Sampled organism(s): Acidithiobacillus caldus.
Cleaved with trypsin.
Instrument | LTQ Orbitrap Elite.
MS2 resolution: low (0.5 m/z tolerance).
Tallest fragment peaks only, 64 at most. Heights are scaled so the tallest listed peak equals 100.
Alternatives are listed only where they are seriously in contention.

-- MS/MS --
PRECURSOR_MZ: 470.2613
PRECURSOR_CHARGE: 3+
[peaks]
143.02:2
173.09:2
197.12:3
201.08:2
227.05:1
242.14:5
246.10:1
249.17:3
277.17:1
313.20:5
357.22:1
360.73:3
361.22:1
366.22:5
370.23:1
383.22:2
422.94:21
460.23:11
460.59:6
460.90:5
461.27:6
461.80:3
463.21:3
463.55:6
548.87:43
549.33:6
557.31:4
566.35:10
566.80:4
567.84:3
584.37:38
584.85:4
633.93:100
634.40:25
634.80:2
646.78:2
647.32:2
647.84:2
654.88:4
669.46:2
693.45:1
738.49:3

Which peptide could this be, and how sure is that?
AAVAPVGEARPGWK
Chance of being right: 0.99

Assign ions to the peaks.
548.87 y10++
584.37 y11++
633.93 y12++
669.46 y13++
242.14 b3
313.20 b4
566.35 b7

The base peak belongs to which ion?
At m/z 633.93 the ion is y12++, which denotes the last 12 residues (VAPVGEARPGWK), charge 2+.

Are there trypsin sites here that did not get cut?
Count: 0.

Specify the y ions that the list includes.
y10, y11, y12 and y13.